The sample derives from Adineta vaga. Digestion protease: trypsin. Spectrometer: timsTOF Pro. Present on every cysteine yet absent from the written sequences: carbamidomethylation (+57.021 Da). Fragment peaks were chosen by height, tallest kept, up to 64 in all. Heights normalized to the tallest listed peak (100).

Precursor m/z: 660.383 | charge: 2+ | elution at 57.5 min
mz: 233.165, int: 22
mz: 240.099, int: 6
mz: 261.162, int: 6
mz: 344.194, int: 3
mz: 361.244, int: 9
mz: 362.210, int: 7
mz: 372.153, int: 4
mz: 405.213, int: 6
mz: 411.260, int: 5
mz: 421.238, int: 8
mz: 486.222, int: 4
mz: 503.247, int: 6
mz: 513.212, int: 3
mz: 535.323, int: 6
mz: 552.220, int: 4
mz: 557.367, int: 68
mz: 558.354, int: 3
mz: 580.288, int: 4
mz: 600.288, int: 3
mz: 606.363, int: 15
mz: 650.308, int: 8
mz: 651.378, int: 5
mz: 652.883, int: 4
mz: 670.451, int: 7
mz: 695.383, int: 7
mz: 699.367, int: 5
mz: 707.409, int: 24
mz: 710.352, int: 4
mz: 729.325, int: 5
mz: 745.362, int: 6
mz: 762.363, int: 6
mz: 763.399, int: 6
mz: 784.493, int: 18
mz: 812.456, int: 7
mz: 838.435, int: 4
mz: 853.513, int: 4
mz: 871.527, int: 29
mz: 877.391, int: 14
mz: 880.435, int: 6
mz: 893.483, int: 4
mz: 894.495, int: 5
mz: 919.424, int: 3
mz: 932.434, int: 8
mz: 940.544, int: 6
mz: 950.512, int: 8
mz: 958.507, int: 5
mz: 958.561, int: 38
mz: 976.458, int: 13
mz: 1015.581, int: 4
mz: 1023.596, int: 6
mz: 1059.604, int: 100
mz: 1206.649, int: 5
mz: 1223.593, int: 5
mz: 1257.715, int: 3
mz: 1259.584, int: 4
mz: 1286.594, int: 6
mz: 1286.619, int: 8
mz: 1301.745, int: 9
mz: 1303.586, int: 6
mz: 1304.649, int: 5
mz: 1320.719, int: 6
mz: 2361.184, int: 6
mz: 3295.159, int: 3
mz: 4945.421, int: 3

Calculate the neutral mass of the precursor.
1318.751 Da, found by subtracting 1.00728 from the m/z and multiplying the difference by 2.

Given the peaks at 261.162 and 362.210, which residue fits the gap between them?
The gap comes to 101.048. The residue that fits is threonine (T), residue mass 101.048.

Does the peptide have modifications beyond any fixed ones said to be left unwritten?
Nope.

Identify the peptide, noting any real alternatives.
FITSSNIPVLTK (0.99)

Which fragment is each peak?
mz,ion
233.165,a2
261.162,b2
344.194,b3-H2O
361.244,y3
362.210,b3
411.260,int PVLT
557.367,y5
650.308,b6
651.378,precursor-H2O++
670.451,y6
763.399,b7
784.493,y7
853.513,y8-H2O
871.527,y8
940.544,y9-H2O
958.561,y9
1059.604,y10

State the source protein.
Uncharacterized protein (XAT740_LOCUS20892, A0A815VV15, Adineta ricciae), residues 95 to 106.